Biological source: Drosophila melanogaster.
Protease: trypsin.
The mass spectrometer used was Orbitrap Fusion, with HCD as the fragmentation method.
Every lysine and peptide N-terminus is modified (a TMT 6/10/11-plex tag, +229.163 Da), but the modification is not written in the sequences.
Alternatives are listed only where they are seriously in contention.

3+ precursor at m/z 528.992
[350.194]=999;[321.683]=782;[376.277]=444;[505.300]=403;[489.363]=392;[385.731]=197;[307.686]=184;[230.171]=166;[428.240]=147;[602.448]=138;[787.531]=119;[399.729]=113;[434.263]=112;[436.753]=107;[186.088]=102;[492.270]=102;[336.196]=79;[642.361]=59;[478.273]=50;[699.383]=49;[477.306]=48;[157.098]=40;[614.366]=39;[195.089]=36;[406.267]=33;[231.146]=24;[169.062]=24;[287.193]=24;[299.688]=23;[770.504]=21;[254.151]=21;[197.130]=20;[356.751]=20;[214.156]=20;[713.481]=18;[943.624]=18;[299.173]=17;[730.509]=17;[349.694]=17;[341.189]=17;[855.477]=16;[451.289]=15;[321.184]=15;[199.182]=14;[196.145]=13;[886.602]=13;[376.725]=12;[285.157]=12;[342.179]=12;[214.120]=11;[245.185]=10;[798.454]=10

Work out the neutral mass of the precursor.
Mass (neutral) 1583.954 Da, computed as (m/z − 1.00728) × 3.

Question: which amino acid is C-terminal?
That is lysine (K).

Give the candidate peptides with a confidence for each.
GFAHGVGQIIK
ID confidence: 99%

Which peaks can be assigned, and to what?
157.098 = GV internal; 186.088 = GQ internal; 195.089 = HG internal; 214.120 = GVG internal; 230.171 = intact tag; 245.185 = y2^2; 285.157 = VGQ internal; 287.193 = b1; 299.173 = GQI internal; 321.683 = b4^2; 341.189 = b5-18^2; 342.179 = GVGQ internal; 350.194 = b5^2; 376.277 = y1; 399.729 = b6^2; 406.267 = a2; 428.240 = b7^2; 434.263 = b2; 477.306 = a3; 489.363 = y2; 492.270 = b8^2; 505.300 = b3; 602.448 = y3; 614.366 = a4; 642.361 = b4; 699.383 = b5; 713.481 = y4-17; 730.509 = y4; 770.504 = y5-17; 787.531 = y5; 798.454 = b6; 855.477 = b7; 886.602 = y6; 943.624 = y7

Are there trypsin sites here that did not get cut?
Missed sites: 0.

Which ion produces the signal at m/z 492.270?
The peak at m/z 492.270 comes from b8^2, that is, the first 8 residues (GFAHGVGQ), charge 2+.